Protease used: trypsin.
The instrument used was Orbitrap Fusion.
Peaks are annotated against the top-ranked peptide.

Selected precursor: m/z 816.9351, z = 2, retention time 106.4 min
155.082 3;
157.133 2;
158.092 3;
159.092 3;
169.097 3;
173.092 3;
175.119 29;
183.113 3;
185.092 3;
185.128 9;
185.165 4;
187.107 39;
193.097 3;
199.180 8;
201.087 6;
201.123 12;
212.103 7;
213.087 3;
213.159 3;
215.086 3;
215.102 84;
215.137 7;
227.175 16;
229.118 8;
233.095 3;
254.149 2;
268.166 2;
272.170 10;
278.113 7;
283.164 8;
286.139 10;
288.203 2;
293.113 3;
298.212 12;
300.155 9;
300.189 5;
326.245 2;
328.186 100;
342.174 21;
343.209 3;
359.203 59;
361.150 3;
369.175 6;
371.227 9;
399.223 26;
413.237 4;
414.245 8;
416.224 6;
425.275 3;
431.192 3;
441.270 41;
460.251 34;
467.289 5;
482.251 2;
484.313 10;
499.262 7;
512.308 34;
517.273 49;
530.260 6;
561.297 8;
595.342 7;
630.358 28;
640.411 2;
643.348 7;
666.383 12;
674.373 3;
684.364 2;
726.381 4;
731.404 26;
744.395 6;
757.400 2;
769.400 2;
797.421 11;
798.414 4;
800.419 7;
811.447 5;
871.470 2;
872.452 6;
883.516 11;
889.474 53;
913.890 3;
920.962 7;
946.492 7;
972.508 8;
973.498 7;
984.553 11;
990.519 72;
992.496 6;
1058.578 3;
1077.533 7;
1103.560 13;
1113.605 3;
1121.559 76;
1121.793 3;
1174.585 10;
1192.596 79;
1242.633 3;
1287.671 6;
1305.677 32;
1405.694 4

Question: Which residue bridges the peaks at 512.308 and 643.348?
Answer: Gap of 131.040 observed, consistent with residue mass 131.040 for methionine (M).

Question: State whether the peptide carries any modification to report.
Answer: Nope.

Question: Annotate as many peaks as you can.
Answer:
  175.119 y1 +R
  359.203 y3 +PS
  460.251 y4 +T
  517.273 y5 +G
  630.358 y6 +L
  731.404 y7 +T
  889.474 y9 +AS
  990.519 y10 +T
  1121.559 y11 +M
  1192.596 y12 +A
  1305.677 y13 +L
  215.102 b2 +DV
  328.186 b3 +I
  441.270 b4 +L
  512.308 b5 +A
  643.348 b6 +M
  744.395 b7 +T
  158.092 y1-NH3
  342.174 y3-NH3
  499.262 y5-H2O
  800.419 y8-H2O
  871.470 y9-H2O
  872.452 y9-NH3
  972.508 y10-H2O
  973.498 y10-NH3
  1103.560 y11-H2O
  1174.585 y12-H2O
  1287.671 y13-H2O
  726.381 b7-H2O
  797.421 b8-H2O
  187.107 a2
  300.189 a3
  484.313 a5
  155.082 int(TA-H2O)
  157.133 int(LA-CO)
  173.092 int(TA)
  185.092 int(PS)
  185.128 int(LA)
  185.165 int(VI-CO)
  199.180 int(IL-CO)
  213.159 int(VI)
  215.086 int(MT-H2O)
  215.137 int(TL)
  227.175 int(IL)
  233.095 int(MT)
  286.139 int(TPS)
  298.212 int(ILA)
  326.245 int(VIL)

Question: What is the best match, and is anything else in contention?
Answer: DVILAMTASTLGTPSR
ID confidence: 99%

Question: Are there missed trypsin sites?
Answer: None were missed.